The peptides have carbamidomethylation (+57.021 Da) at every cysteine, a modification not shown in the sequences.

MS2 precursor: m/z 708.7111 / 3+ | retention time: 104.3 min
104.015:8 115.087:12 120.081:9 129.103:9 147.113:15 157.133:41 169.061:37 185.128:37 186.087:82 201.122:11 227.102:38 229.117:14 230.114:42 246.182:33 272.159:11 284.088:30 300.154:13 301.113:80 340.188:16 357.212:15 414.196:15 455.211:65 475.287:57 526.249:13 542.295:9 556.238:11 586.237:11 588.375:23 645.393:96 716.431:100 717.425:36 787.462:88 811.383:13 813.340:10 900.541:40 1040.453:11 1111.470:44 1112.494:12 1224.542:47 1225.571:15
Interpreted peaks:
147.113,y1 +K
246.182,y2 +V
475.287,y4 +TQ
588.375,y5 +I
645.393,y6 +G
716.431,y7 +A
787.462,y8 +A
900.541,y9 +L
186.087,b2 +GQ
301.113,b3 +D
414.196,b4 +L
586.237,b6 +GD
1040.453,b10
1111.470,b11 +A
129.103,y1-H2O
357.212,y3-NH3
169.061,b2-NH3
284.088,b3-NH3
157.133,int(AL-CO)
185.128,int(AL)
201.122,int(DL-CO)
227.102,int(PE)
229.117,int(DL)
230.114,int(TQ)
272.159,int(GIT)
300.154,int(IDA)
340.188,int(PEI)
455.211,int(DPEI)
526.249,int(PEIDA)
Peptide matches:
  GQDLGDPEIDALLAAGITQVK, 99%
Formula: C92H154N24O33
Precursor error: +0.2 ppm
Backbone bonds with an ion: 14 of 20

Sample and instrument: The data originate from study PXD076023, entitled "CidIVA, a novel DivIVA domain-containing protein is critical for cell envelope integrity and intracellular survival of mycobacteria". Sample details: organism: Mycobacterium smegmatis; material: cell lysate immunoprecipitate; treatment: anti-FLAG pull-down; time: 12 h growth. Enzymatic digestion was performed using trypsin. Tandem mass spectra were obtained on orbitrap by means of HCD fragmentation.